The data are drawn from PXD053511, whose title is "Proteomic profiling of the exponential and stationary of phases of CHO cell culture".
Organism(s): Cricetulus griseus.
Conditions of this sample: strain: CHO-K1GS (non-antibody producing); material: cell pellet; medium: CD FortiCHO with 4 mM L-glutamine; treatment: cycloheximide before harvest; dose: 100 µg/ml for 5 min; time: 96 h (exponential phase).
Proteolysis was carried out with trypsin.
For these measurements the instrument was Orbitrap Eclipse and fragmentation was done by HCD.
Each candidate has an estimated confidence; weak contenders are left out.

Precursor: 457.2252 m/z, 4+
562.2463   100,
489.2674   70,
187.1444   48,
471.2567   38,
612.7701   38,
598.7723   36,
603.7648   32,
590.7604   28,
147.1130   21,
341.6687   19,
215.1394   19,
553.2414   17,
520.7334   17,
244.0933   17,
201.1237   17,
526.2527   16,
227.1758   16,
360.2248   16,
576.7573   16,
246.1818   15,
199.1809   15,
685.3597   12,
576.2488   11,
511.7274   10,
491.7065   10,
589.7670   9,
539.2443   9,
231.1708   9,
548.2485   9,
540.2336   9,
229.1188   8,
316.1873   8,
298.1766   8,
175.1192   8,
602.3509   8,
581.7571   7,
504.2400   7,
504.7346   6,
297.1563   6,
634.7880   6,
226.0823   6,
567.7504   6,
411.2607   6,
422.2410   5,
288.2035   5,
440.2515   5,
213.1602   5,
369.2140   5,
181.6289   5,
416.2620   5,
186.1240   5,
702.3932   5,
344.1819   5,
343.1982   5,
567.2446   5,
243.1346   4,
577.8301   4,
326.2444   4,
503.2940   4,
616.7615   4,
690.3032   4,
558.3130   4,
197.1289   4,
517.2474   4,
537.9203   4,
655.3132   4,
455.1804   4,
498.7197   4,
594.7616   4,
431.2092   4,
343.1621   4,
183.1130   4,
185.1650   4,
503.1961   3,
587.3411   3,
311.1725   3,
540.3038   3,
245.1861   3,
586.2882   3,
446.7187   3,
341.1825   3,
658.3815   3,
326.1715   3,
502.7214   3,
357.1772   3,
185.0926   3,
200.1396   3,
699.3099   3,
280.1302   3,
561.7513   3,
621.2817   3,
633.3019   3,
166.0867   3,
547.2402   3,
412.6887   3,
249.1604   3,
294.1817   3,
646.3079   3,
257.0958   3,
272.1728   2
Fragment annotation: y1 +K (147.1130) | y2 +V (246.1818) | y3 +N (360.2248) | y4 +E (489.2674) | y5 +I (602.3509) | y11++ (634.7880) | y12++ +E (699.3099) | b2 +TI (215.1394) | b3 +T (316.1873) | b5 +LE (558.3130) | y3-NH3 (343.1982) | y4-H2O (471.2567) | y10-H2O++ (576.2488) | y12-H2O++ (690.3032) | b2-H2O (197.1289) | b3-H2O (298.1766) | b4-H2O (411.2607) | b5-H2O (540.3038) | a2 (187.1444) | int. TLE-H2O (326.1715) | int. ENV (343.1621) | int. TLE (344.1819) | int. IEN (357.1772)
Leading candidate: TITLEVEPSDTIENVK + a calcium ion in place of two protons (+37.947 Da) (site open) (tentative); or TITIEVEPSDTIENVK plus a calcium ion in place of two protons (+37.947 Da), site not determined (speculative)
Measured neutral mass: 1824.872 Da